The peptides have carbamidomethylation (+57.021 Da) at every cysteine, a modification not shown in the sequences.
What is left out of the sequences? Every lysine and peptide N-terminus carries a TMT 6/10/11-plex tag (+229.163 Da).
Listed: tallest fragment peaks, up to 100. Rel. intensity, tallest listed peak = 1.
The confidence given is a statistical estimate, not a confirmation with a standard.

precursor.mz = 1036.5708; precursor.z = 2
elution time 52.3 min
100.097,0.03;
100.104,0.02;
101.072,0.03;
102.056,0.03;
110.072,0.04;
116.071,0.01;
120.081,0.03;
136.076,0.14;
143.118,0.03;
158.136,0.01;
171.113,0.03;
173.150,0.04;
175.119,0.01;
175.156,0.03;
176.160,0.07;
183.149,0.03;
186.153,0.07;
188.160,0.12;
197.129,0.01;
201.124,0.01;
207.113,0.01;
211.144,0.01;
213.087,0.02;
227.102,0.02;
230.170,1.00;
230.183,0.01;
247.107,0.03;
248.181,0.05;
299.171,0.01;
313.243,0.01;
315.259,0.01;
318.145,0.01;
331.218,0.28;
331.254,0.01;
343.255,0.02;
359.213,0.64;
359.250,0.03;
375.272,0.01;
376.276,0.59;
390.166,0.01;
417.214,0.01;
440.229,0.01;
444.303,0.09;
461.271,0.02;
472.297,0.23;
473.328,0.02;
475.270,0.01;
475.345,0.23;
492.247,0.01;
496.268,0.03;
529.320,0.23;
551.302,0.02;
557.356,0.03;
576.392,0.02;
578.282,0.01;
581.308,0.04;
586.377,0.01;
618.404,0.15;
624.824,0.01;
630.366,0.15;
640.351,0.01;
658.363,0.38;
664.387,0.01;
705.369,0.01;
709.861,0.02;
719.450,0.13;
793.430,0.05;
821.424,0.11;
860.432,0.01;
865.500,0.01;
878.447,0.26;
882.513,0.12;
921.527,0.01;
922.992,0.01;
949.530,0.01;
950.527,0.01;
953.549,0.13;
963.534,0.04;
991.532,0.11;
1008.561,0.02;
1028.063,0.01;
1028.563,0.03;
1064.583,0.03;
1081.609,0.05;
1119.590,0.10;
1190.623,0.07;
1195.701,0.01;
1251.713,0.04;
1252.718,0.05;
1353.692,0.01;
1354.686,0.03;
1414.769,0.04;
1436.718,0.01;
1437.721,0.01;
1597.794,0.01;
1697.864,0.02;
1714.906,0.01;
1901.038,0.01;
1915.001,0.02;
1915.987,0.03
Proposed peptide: ELGEYGLQAYTE(+14.02)VK [90%]
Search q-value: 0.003
Precursor neutral mass: 2071.127 Da
Peaks accounted for: 101.072 immonium Q, 102.056 immonium E, 136.076 immonium Y, 143.118 internal LG-CO, 171.113 internal LG, 230.170 intact tag, 299.171 internal GLQ, 331.218 a1+, 359.213 b1+, 359.250 y1-NH3+, 376.276 y1+, 444.303 a2+, 472.297 b2+, 475.345 y2+, 529.320 b3+, 618.404 y3+, 630.366 a4+, 640.351 b4-H2O+, 658.363 b4+, 719.450 y4+, 793.430 a5+, 821.424 b5+, 860.432 b6-H2O+, 878.447 b6+, 882.513 y5+, 953.549 y6+, 963.534 a7+, 991.532 b7+, 1028.063 p-NH3++, 1064.583 y7-NH3+, 1081.609 y7+, 1119.590 b8+, 1190.623 b9+, 1251.713 y9+, 1252.718 y9+ isotope, 1353.692 b10+, 1414.769 y10+, 1436.718 b11-H2O+, 1437.721 b11-NH3+, 1597.794 b12+

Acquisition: Origin (species): Mus musculus. Sample conditions: strain: C57BL/6 background; material: tibialis anterior muscle; health: mixed: healthy and Duchenne muscular dystrophy models; multiplexed genotypes: wild type, mdx, mdx52 (3 mice each); fraction: IEF fraction 48. The proteins had been digested by trypsin. Fragment spectra were generated by HCD and measured on Q Exactive.